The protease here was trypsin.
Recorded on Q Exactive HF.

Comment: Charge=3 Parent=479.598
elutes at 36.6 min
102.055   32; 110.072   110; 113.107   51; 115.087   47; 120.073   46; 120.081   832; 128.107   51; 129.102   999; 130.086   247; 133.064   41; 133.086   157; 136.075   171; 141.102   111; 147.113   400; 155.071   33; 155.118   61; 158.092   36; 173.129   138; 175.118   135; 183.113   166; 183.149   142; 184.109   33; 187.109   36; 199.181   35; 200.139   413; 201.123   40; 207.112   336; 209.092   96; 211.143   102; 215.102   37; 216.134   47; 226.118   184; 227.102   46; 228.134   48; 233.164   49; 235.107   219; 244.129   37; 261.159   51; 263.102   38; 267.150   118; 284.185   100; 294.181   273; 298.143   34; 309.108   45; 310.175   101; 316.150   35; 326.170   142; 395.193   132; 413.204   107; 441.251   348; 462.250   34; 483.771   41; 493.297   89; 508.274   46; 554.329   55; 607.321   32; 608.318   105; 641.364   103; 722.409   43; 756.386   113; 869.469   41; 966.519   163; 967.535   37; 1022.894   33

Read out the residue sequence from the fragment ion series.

Neutral mass 1435.772 Da (precursor m/z 479.598, 3+).

Stepping through the y ions from the C-terminus, beginning from water plus a proton (19.018):
y1 147.113: +128.095 = K
y2 294.181: +147.068 = F
y3 441.251: +147.070 = F
y4 554.329: +113.078 = L/I
y5 641.364: +87.035 = S
y6 756.386: +115.022 = D
y7 869.469: +113.083 = L/I
y8 966.519: +97.050 = P
What is left from the last y ion to MH+: 470.26 = an open gap

The steps fix <470.26>PLDSLFFK, where a mass stands for residues that they leave open. L = Leu or Ile.

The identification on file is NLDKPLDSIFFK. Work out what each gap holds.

- NLDK: calculated 470.249, observed 470.26
Its calculated mass is 1435.771 Da, and the precursor gives 1435.772.

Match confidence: 0.99
Fragment assignments: y1+ = 147.113; y2+ = 294.181; y3+ = 441.251; y4+ = 554.329; y5+ = 641.364; y6+ = 756.386; y7+ = 869.469; y8+ = 966.519; y8++ = 483.771; b2+ = 228.134; y1-H2O+ = 129.102; y1-NH3+ = 130.086; a2+ = 200.139; internal LDS = 316.150; internal PLD = 326.170; internal PLDS = 413.204; imm(F) = 120.081